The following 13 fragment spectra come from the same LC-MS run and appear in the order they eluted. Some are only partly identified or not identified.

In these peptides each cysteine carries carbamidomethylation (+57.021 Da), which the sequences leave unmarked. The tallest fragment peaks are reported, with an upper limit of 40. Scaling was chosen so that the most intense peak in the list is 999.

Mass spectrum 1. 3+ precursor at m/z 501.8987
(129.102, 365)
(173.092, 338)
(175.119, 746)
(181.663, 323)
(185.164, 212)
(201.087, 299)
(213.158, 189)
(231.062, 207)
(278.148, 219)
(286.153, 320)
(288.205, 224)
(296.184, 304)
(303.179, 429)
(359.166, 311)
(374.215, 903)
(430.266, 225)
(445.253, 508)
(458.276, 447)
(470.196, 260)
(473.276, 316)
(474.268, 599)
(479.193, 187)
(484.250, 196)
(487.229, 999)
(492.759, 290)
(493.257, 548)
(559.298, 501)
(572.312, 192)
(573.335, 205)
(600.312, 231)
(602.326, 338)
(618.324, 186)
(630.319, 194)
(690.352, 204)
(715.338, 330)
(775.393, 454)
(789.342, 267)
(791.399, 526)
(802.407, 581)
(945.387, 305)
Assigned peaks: {"175.119": "y1", "231.062": "int. DD", "286.153": "y2-NH3", "303.179": "y2", "359.166": "b3", "374.215": "y3", "445.253": "y4", "470.196": "b4-NH3", "487.229": "b4", "559.298": "y5", "572.312": "a5", "600.312": "b5", "715.338": "b6", "789.342": "y7", "945.387": "b8"}
Top hit: SRDQLDDDNAAQR
Estimated probability: 99%
Error: +2.2 ppm | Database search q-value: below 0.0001 | Protein match: ESX-2 secretion system protein EccA2 (eccA2, P9WPH7) | Protein positions: 305-317

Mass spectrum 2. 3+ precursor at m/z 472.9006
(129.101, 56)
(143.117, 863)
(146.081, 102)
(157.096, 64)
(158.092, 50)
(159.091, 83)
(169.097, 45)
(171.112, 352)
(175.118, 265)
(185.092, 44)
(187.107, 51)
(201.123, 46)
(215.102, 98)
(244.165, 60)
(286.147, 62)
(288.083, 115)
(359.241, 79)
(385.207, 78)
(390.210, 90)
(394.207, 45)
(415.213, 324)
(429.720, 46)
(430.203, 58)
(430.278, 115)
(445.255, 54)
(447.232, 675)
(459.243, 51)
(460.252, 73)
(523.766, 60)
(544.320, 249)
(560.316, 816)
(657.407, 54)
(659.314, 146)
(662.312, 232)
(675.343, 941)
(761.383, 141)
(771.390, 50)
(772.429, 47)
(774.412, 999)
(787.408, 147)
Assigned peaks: {"158.092": "b2²⁺", "159.091": "imm W", "175.118": "y1", "430.203": "y4-NH3", "447.232": "y4", "659.314": "b6"}
Top hit: KWSAADVPDQSGR
Estimated probability: 90%
Error: +0.4 ppm | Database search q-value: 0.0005 | Protein match: Probable dehydrogenase/reductase (Rv0439c, O53726) | Protein positions: 10-22
Probable second peptide in the scan: DGDLNAAIR (2+), giving b3 288.083, y3 359.241, y4 430.278, y5 544.320, y6 657.407, y7 772.429

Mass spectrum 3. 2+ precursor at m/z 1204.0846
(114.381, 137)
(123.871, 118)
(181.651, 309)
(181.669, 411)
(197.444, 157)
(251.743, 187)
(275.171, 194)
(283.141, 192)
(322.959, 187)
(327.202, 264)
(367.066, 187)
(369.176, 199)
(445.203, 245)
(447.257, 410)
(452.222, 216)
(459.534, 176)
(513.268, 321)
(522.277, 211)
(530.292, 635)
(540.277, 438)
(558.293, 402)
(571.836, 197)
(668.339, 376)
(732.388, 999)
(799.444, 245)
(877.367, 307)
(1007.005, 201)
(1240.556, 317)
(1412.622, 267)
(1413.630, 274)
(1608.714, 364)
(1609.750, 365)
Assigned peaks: {"275.171": "y2", "327.202": "int. GGVL", "369.176": "int. PVGD", "447.257": "y4", "530.292": "a7", "540.277": "b7-H2O", "558.293": "b7", "732.388": "y7", "799.444": "b10", "1240.556": "y11", "1412.622": "y13", "1413.630": "y13 M+1", "1608.714": "y15"}
Top hit: LGSSGGVLGAPVGDETYDGEVTAQK
Estimated probability: 90%
Error: -0.2 ppm | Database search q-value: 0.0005 | Protein match: Possible conserved transmembrane alanine and glycine rich protein (Rv2721c, I6XF52) | Protein positions: 163-187

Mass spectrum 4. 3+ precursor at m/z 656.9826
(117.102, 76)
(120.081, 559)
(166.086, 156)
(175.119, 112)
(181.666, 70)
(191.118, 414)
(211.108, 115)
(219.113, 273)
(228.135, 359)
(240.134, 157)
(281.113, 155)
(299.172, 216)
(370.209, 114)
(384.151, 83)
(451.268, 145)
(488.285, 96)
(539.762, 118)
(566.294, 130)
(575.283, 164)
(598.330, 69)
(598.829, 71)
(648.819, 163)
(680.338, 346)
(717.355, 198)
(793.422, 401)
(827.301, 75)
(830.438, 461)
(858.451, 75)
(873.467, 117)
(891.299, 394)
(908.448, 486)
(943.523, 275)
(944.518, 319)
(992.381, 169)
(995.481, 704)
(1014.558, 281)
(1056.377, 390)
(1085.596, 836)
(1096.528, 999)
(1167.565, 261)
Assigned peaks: {"175.119": "y1", "211.108": "b2-H2O"}
Top hit: VETMLGDTAIAVHPDDER
Estimated probability: 55%
Also possible: EYGFTAEAVAAAAERALDN (confidence 10%)
Probable second peptide in the scan: VQAAIINDLAER (2+), giving b2 228.135, b3 299.172, b4 370.209, y4 488.285, y6 717.355, y7 830.438, y8 943.523, y9 1014.558, y10 1085.596

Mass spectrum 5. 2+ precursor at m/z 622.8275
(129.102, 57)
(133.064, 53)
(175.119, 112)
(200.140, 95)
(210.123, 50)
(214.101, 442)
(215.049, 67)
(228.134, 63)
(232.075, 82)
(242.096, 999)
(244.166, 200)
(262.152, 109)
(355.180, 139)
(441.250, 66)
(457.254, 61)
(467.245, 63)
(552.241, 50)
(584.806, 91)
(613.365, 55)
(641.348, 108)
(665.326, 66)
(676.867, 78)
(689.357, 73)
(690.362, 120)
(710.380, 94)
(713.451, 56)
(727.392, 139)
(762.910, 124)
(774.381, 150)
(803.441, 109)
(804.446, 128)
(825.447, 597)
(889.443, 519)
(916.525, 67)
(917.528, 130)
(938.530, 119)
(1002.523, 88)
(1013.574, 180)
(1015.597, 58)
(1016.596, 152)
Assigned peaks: {"129.102": "y1-H2O", "232.075": "b2", "244.166": "y2", "713.451": "y7", "938.530": "y9-H2O", "1013.574": "y10"}
Top hit: ACGGWTVGVIPK
Estimated probability: 90%
Error: +1.7 ppm | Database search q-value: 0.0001 | Protein match: Cytokinin riboside 5'-monophosphate phosphoribohydrolase (log, O05306) | Protein positions: 63-74

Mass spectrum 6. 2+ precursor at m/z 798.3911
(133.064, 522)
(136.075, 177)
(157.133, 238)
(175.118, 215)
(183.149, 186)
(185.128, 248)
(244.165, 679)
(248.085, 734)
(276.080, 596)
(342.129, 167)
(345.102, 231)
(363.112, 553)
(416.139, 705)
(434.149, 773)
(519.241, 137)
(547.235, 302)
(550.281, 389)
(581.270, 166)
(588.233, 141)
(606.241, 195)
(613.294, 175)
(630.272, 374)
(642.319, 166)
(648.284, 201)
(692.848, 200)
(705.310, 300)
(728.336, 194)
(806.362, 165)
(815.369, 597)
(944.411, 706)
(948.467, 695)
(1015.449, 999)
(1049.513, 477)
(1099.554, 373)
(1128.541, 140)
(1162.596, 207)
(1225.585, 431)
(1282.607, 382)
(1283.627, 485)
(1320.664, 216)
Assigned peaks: {"136.075": "imm Y", "157.133": "a2", "175.118": "y1", "185.128": "b2", "581.270": "y5", "613.294": "y11²⁺", "728.336": "y6", "815.369": "y7", "944.411": "y8", "1015.449": "y9", "1128.541": "y10", "1225.585": "y11", "1282.607": "y12"}
Top hit: LAEGPIAESFGYADR
Estimated probability: 99%
Error: +3.1 ppm | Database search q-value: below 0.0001 | Protein match: Broad-specificity linear acyl-CoA dehydrogenase FadE5 (fadE15, O53158) | Protein positions: 48-62

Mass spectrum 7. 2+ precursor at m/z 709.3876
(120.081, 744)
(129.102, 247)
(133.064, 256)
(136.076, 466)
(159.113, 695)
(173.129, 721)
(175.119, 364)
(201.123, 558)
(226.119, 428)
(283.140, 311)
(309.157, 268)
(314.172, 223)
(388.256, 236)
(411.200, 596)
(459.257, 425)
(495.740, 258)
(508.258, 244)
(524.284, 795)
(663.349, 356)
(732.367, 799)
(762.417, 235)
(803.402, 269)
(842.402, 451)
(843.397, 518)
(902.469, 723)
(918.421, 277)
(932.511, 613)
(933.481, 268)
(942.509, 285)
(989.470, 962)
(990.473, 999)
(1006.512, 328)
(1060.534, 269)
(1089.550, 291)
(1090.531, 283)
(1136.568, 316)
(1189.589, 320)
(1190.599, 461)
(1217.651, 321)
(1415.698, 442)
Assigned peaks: {"120.081": "imm F", "129.102": "y1-H2O", "173.129": "a2", "201.123": "b2", "459.257": "y5", "663.349": "y7", "762.417": "y8", "932.511": "y10", "1217.651": "y13"}
Top hit: TVADVGLVGFPSAGK
Estimated probability: 90%
Error: -0.4 ppm | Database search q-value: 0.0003 | Protein match: GTPase Obg (obg, P9WMT1) | Protein positions: 158-172

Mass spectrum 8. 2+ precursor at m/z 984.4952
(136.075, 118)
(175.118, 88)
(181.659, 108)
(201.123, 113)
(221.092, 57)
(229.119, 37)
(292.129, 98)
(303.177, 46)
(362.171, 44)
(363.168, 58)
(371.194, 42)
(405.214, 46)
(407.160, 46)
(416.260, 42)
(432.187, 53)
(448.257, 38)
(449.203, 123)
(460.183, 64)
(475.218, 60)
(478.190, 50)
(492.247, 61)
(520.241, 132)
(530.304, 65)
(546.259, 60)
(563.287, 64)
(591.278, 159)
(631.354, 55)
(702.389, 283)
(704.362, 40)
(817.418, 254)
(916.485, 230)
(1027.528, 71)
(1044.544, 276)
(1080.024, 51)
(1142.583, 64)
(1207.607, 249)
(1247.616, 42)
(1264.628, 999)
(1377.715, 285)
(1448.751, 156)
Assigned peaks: {"136.075": "imm Y", "175.118": "y1", "201.123": "a2", "221.092": "int. YG", "229.119": "b2", "292.129": "int. YQ", "303.177": "y2", "363.168": "int. YGAA", "405.214": "int. IYGA", "416.260": "y3", "449.203": "b4", "492.247": "a5", "520.241": "b5", "530.304": "y4", "591.278": "b6", "631.354": "y5", "702.389": "y6", "704.362": "b7", "817.418": "y7", "916.485": "y8", "1044.544": "y9", "1207.607": "y10", "1264.628": "y11", "1377.715": "y12", "1448.751": "y13"}
Top hit: DIYGAALGYQVDATNLQR
Estimated probability: 99%
Error: +0.5 ppm | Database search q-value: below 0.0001 | Protein match: Conserved protein (Rv1593c, O06597) | Protein positions: 169-186

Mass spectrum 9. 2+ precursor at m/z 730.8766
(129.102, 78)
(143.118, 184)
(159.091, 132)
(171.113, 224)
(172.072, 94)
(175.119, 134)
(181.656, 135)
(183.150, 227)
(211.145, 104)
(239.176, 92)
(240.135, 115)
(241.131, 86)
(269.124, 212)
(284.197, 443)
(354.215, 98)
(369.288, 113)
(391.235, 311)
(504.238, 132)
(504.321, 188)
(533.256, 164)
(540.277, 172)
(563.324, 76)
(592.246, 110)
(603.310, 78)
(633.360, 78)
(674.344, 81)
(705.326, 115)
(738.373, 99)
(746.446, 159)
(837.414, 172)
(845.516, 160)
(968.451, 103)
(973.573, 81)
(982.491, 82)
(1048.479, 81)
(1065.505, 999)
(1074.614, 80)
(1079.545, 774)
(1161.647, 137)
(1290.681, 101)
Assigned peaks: {"129.102": "y1-H2O", "172.072": "b2", "241.131": "a3", "269.124": "b3", "540.277": "y9²⁺", "592.246": "int. PAEYM", "705.326": "int. PAEYML", "982.491": "y8", "1079.545": "y9"}
Top hit: GNPLPAEYMLLDK
Estimated probability: 90%
Error: +0.4 ppm | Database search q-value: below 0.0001 | Protein match: Catalase-peroxidase (katG, P9WIE5) | Protein positions: 601-613

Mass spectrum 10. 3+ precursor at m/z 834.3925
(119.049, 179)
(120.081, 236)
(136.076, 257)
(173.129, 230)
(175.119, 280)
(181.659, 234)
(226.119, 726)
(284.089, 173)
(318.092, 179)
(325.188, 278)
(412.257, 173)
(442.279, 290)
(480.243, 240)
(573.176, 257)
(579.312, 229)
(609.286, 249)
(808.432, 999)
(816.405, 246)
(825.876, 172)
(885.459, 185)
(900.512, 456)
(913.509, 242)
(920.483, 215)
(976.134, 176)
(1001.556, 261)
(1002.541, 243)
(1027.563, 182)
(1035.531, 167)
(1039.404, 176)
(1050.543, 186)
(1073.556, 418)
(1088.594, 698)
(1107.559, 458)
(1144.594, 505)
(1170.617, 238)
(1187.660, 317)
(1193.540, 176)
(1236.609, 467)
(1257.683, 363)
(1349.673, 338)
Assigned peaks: {"120.081": "imm F", "284.089": "b3-H2O", "318.092": "int. DSD", "573.176": "b6-H2O", "808.432": "y8", "1039.404": "b10", "1050.543": "y10", "1107.559": "y11", "1236.609": "y12", "1349.673": "y13"}
Top hit: EGDSDSFAMVIIEGNQPLGDAAHK
Estimated probability: 90%
Error: +0.7 ppm | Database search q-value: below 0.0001 | Protein match: Siderophore exporter MmpL4 (mmpL4, P9WJV3) | Protein positions: 80-103

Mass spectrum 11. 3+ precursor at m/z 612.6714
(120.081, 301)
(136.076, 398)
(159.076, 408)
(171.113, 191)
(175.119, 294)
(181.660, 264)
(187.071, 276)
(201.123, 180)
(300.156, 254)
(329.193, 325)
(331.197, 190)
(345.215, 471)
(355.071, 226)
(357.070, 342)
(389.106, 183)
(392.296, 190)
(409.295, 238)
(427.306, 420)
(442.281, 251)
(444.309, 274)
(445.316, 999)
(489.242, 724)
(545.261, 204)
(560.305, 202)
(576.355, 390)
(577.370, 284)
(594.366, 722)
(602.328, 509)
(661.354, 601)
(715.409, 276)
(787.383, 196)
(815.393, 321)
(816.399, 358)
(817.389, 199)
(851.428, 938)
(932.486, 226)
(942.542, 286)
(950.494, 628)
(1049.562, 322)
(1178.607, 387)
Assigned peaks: {"175.119": "y1", "489.242": "y5", "602.328": "y6", "715.409": "y7", "942.542": "y10"}
Top hit: AAADVGAPAAVGGLLLGGAER
Estimated probability: 90%
Error: +1.2 ppm | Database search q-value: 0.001 | Protein match: aldehyde dehydrogenase (NAD(+)) (pcd, L7N650) | Protein positions: 193-213
Probable second peptide in the scan: DAITSGIEVVWTNTPTK (3+), giving b2 187.071, b3 300.156, y3 345.215, b6 545.261, y5 560.305, y6 661.354, b8 787.383

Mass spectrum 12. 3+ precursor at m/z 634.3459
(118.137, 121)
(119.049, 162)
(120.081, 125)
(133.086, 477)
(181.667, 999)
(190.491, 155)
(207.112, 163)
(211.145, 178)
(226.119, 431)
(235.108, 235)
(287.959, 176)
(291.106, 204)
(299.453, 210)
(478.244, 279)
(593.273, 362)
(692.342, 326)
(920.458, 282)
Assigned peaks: {"207.112": "a2", "235.108": "b2", "478.244": "y4", "593.273": "y5", "692.342": "y6", "920.458": "y8"}
Top hit: YAVPQPLLVDIVDTMAR
Estimated probability: 90%
Error: +1.6 ppm | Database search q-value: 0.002 | Protein match: DNA 3'-5' helicase XPB (XPB, O53873) | Protein positions: 76-92

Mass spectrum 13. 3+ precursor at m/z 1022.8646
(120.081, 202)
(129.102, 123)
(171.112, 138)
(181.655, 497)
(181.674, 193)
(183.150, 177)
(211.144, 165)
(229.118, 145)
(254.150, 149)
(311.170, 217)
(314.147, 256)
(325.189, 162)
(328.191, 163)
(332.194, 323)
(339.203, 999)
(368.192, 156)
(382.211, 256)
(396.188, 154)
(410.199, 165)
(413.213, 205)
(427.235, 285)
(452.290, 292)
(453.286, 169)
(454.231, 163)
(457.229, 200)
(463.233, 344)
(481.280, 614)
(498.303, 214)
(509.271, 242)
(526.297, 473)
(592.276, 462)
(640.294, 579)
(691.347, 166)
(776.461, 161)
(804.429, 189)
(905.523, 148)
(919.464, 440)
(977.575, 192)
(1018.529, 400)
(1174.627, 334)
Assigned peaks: {"120.081": "imm F", "129.102": "y1-H2O", "171.112": "b2", "254.150": "int. PVG", "314.147": "int. GANA", "325.189": "int. PVGA", "332.194": "y3", "339.203": "int. PIQ", "382.211": "int. NAVP", "410.199": "b5-NH3", "427.235": "b5", "452.290": "int. PIQL", "454.231": "int. PVGAE", "457.229": "int. DLVE", "463.233": "y4", "498.303": "a6", "509.271": "b6-NH3", "526.297": "b6", "592.276": "y5", "691.347": "y6", "804.429": "y7", "919.464": "y8", "977.575": "b10", "1018.529": "y9", "1174.627": "y11"}
Top hit: LGANAVPIQLPVGAEADFEGVVDLVEMNAK
Estimated probability: 90%
Error: -0.8 ppm | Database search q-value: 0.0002 | Protein match: Elongation factor G (fusA, P9WNM7) | Protein positions: 158-187

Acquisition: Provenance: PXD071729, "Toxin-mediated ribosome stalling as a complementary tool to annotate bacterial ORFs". Species: Mycobacterium tuberculosis H37Rv. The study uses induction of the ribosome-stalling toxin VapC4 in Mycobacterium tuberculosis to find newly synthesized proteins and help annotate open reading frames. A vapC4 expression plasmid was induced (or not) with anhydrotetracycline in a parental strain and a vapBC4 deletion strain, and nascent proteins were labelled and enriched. Proteolytic enzyme: trypsin. MS instrument: Orbitrap Eclipse.